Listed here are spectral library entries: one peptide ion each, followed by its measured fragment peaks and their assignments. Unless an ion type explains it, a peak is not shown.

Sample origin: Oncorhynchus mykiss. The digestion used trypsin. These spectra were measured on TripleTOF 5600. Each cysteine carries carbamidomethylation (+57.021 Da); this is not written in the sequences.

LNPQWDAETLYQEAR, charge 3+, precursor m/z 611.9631
<pre>
> 228.135: 166 (b_2)
> 375.204: 128 (y_3)
> 486.222: 166 (y_4-NH3)
> 503.255: 303 (y_4)
> 666.314: 999 (y_5)
> 779.409: 300 (y_6)
> 803.883: 83 (y_13²⁺)
> 880.450: 219 (y_7)
> 1195.563: 83 (y_10)
> 1381.623: 192 (y_11)
</pre>
Probability: 99%

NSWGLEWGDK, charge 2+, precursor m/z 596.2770
<pre>
> 319.163: 147 (y_3)
> 370.151: 79 (b_3-H2O)
> 388.164: 79 (b_3)
> 428.154: 45 (b_4-NH3)
> 495.738: 34 (y_8²⁺)
> 505.237: 279 (y_4)
> 587.275: 34 (prec-H2O²⁺)
> 634.276: 194 (y_5)
> 747.352: 148 (y_6)
> 804.388: 999 (y_7)
> 972.472: 34 (y_8-H2O)
> 990.471: 488 (y_8)
> 1077.493: 56 (y_9)
</pre>
Probability: 99%

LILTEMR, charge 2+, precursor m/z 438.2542
<pre>
> 306.158: 92 (y_2)
> 435.205: 66 (y_3)
> 536.253: 144 (y_4)
> 631.313: 52 (y_5-H2O)
> 649.333: 999 (y_5)
> 762.411: 96 (y_6)
</pre>
Probability: 99%

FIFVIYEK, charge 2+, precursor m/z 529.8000
<pre>
> 219.149: 72 (internal FV-CO)
> 233.165: 394 (a_2)
> 247.145: 84 (internal FV)
> 258.149: 35 (y_2-H2O)
> 261.160: 151 (b_2)
> 276.153: 54 (y_2)
> 406.196: 22 (internal IYE)
> 439.217: 151 (y_3)
> 507.293: 12 (b_4)
> 523.295: 21 (internal FVIY)
> 552.303: 193 (y_4)
> 651.372: 124 (y_5)
> 780.422: 18 (y_6-H2O)
> 798.441: 999 (y_6)
> 911.513: 80 (y_7)
</pre>
Probability: 99%